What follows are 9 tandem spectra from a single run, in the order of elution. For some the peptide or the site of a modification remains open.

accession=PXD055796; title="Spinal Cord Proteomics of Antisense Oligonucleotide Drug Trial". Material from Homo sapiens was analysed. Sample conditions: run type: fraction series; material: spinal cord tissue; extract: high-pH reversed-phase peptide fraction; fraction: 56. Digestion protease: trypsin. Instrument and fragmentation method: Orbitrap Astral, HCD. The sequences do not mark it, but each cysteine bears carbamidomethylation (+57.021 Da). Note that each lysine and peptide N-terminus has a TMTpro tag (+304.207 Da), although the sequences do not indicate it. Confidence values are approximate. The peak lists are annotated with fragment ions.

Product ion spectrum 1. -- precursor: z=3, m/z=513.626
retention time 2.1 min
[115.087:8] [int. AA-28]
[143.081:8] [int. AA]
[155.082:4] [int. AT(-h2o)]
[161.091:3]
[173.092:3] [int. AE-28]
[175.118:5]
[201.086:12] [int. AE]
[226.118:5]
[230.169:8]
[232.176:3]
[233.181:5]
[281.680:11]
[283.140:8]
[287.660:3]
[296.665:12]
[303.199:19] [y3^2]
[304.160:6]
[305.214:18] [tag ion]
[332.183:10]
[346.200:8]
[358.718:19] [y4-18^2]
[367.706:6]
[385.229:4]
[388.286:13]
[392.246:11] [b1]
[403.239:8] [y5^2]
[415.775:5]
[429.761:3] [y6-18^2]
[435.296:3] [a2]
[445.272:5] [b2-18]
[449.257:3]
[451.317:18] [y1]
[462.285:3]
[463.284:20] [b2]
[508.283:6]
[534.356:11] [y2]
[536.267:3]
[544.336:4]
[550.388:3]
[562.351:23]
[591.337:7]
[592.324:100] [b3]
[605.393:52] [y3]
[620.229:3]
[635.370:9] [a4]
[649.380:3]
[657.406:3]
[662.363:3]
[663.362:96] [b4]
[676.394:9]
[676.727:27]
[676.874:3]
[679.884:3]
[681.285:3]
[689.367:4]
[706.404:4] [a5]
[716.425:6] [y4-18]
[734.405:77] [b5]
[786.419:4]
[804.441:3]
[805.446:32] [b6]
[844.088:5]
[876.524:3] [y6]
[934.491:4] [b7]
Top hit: SAEAAAEAT(-h2o)K
Assignment confidence: 0.90

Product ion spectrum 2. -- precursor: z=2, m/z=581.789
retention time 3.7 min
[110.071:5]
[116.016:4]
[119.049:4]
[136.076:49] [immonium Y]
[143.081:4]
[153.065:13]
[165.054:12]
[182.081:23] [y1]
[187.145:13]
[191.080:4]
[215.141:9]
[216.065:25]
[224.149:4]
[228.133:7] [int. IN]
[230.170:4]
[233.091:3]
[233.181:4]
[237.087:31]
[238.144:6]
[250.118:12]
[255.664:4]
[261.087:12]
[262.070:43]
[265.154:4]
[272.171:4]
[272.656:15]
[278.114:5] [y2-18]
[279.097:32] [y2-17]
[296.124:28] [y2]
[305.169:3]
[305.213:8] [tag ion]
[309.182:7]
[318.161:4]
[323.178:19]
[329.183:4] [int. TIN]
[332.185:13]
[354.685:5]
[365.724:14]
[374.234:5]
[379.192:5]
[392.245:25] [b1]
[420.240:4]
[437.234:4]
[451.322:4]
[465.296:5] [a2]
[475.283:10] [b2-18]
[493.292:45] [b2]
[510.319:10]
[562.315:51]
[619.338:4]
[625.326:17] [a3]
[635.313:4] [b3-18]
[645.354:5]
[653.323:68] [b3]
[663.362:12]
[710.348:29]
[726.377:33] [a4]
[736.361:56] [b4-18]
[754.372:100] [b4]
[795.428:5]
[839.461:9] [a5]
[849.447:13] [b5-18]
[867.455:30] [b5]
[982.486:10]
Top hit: STCTINY
Assignment confidence: 0.99

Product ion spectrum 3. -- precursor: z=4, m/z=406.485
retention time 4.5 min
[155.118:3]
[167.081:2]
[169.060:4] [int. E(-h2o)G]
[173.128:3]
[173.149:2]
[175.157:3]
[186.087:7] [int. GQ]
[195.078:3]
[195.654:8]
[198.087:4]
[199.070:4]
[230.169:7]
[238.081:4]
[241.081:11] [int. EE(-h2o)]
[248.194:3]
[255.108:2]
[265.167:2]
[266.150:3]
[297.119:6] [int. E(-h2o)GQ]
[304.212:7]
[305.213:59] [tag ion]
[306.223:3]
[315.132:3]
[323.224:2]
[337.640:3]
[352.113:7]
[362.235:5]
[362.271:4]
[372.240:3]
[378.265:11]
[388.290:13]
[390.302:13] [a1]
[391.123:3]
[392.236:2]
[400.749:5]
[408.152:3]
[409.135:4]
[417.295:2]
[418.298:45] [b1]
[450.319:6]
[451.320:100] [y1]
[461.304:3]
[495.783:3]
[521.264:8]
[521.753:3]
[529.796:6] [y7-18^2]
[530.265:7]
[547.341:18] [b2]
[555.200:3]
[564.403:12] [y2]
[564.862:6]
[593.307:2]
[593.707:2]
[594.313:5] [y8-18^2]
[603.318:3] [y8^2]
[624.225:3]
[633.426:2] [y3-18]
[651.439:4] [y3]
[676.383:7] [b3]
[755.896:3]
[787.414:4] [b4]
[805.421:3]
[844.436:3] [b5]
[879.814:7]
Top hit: LEEE(-h2o)GQSLK
Assignment confidence: 0.85
Competing matches: anything else 0.15

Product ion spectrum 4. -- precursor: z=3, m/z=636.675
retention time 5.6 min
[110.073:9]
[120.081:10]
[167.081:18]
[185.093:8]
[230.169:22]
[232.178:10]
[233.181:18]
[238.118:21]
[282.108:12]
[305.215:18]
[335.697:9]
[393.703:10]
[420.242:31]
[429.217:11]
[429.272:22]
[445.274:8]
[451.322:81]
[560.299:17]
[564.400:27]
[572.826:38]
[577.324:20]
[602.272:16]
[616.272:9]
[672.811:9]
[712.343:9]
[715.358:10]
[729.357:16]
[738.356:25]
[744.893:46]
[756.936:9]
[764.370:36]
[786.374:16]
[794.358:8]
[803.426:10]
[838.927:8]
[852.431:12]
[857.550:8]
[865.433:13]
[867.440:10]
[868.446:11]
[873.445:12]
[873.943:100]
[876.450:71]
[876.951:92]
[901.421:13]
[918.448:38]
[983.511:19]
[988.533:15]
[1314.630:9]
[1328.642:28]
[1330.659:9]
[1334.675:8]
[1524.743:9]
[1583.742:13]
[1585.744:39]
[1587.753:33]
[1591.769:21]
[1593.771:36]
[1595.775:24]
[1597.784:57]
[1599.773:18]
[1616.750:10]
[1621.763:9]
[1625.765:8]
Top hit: no confident match

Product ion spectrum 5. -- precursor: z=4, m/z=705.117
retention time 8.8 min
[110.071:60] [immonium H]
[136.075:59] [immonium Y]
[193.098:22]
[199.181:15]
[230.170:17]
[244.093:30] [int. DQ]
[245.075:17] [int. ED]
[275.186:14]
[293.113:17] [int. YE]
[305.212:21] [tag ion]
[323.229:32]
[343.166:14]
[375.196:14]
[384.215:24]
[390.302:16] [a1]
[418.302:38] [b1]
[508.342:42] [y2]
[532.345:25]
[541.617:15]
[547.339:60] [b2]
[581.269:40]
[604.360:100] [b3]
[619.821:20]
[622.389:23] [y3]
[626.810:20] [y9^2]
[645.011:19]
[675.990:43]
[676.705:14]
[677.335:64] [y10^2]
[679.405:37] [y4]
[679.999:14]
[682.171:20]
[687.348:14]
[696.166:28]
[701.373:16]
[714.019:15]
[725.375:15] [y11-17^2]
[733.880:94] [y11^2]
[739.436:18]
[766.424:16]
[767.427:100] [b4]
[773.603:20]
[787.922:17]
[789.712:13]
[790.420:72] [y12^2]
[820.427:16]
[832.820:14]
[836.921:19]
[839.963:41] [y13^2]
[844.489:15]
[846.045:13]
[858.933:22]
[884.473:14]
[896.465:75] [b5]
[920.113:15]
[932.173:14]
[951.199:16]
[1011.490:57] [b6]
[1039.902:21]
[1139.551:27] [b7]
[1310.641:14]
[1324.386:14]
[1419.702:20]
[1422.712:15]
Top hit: IEGYEDQVLITEHGDLGNGK plus a sodium ion in place of a proton (+21.982 Da), site not determined
Assignment confidence: 0.90

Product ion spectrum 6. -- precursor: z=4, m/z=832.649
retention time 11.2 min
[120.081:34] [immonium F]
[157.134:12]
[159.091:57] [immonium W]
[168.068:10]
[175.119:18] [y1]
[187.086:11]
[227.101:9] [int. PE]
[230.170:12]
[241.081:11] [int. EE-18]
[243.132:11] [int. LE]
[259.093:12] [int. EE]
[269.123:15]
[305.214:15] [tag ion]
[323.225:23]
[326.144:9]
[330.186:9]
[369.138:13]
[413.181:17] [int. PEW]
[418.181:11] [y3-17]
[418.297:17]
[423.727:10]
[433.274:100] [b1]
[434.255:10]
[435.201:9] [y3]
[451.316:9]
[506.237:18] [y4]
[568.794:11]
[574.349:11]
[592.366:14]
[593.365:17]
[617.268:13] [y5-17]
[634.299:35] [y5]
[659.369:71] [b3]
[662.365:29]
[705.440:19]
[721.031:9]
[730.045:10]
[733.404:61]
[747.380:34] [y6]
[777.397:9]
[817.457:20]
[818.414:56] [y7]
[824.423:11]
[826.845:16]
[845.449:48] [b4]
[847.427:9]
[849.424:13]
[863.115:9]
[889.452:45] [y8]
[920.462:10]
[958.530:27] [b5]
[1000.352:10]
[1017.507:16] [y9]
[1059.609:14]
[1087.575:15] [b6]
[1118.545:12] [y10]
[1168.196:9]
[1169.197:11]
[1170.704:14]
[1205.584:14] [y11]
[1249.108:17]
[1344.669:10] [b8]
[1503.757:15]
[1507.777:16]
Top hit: QPEWLEEQQGRQ(deam)FCSTQAALQAMER at M+1
Assignment confidence: 0.45
Competing matches: QPEWLEEQQ(deam)GRQFCSTQAALQAMER at M+1 0.35; anything else 0.20

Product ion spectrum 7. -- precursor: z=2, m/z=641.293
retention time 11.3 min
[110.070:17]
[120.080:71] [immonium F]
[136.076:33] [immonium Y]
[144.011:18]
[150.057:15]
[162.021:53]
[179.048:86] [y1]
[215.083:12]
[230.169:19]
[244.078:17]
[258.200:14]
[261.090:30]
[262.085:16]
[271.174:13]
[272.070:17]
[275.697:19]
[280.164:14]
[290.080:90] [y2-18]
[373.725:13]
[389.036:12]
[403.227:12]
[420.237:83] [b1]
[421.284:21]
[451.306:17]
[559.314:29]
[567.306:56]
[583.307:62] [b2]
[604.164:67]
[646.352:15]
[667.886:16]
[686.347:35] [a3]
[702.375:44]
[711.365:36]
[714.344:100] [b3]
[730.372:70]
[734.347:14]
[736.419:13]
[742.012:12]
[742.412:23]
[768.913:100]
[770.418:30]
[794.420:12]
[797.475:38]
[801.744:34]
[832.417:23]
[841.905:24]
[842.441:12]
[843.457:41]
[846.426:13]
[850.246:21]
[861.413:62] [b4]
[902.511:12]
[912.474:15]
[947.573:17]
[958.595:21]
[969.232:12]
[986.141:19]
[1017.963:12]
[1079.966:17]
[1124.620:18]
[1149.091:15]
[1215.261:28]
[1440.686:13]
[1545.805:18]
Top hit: DYMFLEC
Assignment confidence: 0.95

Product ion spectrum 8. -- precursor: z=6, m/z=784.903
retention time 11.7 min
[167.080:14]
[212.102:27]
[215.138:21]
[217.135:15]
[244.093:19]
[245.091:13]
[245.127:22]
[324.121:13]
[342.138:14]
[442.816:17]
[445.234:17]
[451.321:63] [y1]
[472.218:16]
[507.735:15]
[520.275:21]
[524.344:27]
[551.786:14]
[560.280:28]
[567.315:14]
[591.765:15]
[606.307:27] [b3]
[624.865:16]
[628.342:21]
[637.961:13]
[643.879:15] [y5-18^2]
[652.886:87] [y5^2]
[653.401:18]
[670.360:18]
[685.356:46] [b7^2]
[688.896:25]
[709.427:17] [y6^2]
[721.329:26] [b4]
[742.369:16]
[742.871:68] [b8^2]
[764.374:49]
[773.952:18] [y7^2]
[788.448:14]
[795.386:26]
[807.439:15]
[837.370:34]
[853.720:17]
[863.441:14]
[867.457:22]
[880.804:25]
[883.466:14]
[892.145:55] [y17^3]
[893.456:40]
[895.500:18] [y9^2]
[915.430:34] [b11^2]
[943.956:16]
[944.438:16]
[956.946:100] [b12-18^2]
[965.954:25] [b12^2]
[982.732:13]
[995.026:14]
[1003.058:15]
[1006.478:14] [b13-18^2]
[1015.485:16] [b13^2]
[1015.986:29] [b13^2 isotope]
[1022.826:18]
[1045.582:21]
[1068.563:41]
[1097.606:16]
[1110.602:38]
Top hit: GDEDTKDDSEETVPNPFSQLTDQELEEYKK at M+1
Assignment confidence: 0.90

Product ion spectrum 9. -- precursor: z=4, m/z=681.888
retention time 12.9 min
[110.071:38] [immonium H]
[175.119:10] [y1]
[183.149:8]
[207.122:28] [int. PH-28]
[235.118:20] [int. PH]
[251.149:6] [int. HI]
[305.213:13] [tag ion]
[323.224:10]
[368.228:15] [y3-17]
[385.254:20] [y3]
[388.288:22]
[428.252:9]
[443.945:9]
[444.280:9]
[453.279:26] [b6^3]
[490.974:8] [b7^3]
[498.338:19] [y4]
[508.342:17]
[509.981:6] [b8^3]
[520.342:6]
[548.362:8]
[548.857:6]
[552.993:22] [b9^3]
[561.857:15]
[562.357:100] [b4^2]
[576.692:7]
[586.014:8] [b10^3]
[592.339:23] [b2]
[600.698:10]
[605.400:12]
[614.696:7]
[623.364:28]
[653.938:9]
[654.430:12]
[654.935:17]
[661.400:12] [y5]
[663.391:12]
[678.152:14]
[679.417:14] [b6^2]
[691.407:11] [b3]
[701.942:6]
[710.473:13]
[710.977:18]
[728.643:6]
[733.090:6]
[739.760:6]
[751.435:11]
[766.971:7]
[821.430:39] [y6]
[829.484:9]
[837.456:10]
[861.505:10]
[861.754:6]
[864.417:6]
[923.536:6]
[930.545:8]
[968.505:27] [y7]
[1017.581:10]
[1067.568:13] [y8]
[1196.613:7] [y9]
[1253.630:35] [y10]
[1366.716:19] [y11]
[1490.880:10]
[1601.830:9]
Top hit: WTVKPHIGEVFCYLPLR at M+1
Assignment confidence: 0.99